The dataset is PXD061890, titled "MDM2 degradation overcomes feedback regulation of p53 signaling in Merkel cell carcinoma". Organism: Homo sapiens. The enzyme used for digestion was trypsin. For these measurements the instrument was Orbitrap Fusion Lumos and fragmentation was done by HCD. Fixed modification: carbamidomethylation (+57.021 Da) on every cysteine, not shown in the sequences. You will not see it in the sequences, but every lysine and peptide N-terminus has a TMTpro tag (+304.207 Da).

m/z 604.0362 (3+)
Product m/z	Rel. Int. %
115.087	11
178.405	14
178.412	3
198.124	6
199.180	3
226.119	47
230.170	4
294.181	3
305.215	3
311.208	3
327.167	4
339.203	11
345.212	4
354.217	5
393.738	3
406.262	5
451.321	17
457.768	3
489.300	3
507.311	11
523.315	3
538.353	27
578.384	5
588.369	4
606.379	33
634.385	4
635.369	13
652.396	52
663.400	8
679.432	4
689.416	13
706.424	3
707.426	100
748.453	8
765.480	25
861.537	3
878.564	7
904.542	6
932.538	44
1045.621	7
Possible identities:
  TTVTPQIINSK | firm
Molecular formula: C68[13C]14H142N16[15N]4O24; Monoisotopic mass: 1809.0857 Da; Error: +0.6 ppm; Explained intensity: 87%; Cleavages seen: 9 of 10; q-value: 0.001; Species: Homo sapiens; Observed mass: 1809.087 Da; Specificity: one end was not made by the enzyme; Stretches of unproven order: P5-Q6
Peak identities: b4 at 707.43 | y3 at 652.40 | int PQ at 226.12 | b6 at 932.54 | b3 at 606.38 | y2 at 538.35 | y4 at 765.48 | y1 at 451.32 | b4-H2O at 689.42 | y3-NH3 at 635.37 | b2 at 507.31 | int PQI at 339.20 | y4-NH3 at 748.45 | y5 at 878.56 | b7 at 1045.62 | int PQ-CO at 198.12 | a6 at 904.54 | a3 at 578.38 | b1 at 406.26 | b3-H2O at 588.37 | int TPQ at 327.17 | a4 at 679.43 | y3-H2O at 634.39 | intact tag at 305.22 | b2-H2O at 489.30 | y5-NH3 at 861.54